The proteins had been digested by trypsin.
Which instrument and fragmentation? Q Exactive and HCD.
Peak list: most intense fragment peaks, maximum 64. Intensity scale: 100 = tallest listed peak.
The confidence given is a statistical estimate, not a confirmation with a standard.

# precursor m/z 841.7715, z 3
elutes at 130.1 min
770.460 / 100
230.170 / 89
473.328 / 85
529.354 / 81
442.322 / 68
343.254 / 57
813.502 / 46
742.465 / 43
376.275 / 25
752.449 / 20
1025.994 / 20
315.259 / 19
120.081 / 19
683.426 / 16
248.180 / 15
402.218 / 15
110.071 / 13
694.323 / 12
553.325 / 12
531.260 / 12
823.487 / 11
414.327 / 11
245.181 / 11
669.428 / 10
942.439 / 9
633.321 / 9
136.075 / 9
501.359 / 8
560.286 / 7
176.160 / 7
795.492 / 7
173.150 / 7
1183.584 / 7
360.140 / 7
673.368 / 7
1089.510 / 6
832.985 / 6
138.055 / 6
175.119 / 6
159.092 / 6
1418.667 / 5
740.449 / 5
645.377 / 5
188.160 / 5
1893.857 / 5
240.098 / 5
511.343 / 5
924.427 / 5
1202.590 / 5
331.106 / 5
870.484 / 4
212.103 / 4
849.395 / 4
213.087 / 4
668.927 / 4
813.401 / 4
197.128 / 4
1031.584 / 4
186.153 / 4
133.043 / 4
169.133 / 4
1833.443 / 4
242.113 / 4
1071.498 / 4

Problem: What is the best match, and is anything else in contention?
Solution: (+229.16)-GDEYFTFITDC(+57.02)K(+229.16)DPK(+229.16)
Match confidence: near certain, 99%

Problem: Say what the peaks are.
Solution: 120.081 (imm. F), 133.043 (imm. C(cam)), 136.075 (imm. Y), 230.170 (cleaved tag), 376.275 (y1), 402.218 (b2), 473.328 (y2), 531.260 (b3), 553.325 (y5^2), 633.321 (DC(+57.02)K(+229.16) internal), 694.323 (b4), 924.427 (b6-H2O), 942.439 (b6), 1025.994 (b13^2), 1071.498 (b7-H2O), 1089.510 (b7), 1202.590 (b8), 1418.667 (b10)

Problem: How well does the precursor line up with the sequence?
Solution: Calc. m/z 841.7730, error -1.8 ppm.

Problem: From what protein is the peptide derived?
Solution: T-complex protein 1 subunit gamma (Cct3, P80318), residues 356 to 370.

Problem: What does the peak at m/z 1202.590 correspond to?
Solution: The annotation at m/z 1202.590 is b8, which stands for the first 8 residues (GDEYFTFI), charge 1+.